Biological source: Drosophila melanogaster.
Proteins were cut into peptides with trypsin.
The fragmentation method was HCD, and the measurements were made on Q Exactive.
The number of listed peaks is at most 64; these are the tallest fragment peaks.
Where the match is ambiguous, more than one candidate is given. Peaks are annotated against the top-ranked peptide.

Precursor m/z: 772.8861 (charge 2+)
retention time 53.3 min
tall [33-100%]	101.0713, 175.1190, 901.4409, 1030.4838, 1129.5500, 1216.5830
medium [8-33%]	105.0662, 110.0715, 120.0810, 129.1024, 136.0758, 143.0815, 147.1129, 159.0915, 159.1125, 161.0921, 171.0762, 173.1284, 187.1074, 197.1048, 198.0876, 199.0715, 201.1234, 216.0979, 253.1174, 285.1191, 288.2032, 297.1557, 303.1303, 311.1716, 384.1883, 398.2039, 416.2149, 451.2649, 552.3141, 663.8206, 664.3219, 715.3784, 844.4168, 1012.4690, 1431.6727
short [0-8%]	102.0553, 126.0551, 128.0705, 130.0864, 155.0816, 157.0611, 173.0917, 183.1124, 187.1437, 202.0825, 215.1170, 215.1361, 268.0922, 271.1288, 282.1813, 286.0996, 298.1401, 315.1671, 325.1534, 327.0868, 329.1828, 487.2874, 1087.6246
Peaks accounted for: 175.12 (y1) | 288.20 (y2) | 451.26 (y3) | 552.31 (y4) | 715.38 (y5) | 844.42 (y6) | 901.44 (y7) | 1030.48 (y8) | 1129.55 (y9) | 1216.58 (y10) | 1431.67 (y12) | 201.12 (b2) | 329.18 (b3) | 416.21 (b4) | 1012.47 (y8-H2O) | 663.82 (y11-H2O²⁺) | 183.11 (b2-H2O) | 311.17 (b3-H2O) | 398.20 (b4-H2O) | 173.13 (a2) | 159.11 (internal-SV-CO) | 187.11 (internal-SV) | 198.09 (internal-SQ-H2O) | 216.10 (internal-SQ) | 285.12 (internal-SQS-H2O) | 297.16 (internal-QSV-H2O) | 303.13 (internal-SQS) | 315.17 (internal-QSV) | 101.07 (immonium Q) | 102.06 (immonium E) | 136.08 (immonium Y) | 664.32 (y11-H2O²⁺ isotope)
Leading candidate: ISQSVEGEYTYLR (0.99)
Chemical formula: C68H105N17O24; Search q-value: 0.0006; Source protein: FACT complex subunit spt16 (dre4, Q8IRG6); Taxon: Drosophila melanogaster; Precursor neutral mass: 1543.758 Da